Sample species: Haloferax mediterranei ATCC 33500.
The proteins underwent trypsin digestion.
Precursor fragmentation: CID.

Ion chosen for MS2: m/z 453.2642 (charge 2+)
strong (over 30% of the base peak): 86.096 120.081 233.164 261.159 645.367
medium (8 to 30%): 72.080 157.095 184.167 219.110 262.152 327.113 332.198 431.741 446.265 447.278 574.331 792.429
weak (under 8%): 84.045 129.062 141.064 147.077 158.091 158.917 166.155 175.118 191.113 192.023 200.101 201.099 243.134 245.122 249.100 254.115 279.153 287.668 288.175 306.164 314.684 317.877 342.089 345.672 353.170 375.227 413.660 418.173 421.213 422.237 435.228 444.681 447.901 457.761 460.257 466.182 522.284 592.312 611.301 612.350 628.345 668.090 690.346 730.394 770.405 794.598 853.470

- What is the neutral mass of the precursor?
  In daltons, 904.514, from (m/z − 1.00728) × 2.

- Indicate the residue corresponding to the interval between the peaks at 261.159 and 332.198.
  The separation is 71.039, consistent with alanine (A) at residue mass 71.037.

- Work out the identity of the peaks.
  175.118 (y1 +R); 262.152 (y2 +S); 446.265 (y4 +AL); 574.331 (y5 +Q); 287.668 (y5++); 645.367 (y6 +A); 792.429 (y7 +F); 261.159 (b2 +IF); 332.198 (b3 +A); 460.257 (b4 +Q); 158.091 (y1-NH3); 245.122 (y2-NH3); 279.153 (y5-NH3++); 628.345 (y6-NH3); 233.164 (a2); 200.101 (internal AQ); 84.045 (immonium Q-NH3); 86.096 (immonium L/I); 120.081 (immonium F)

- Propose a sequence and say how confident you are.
  IFAQALSR - secure, 99%

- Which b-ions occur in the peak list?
  b2, b3 and b4.

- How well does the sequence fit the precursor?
  Error in ppm: +0.9 (calculated m/z 453.2638).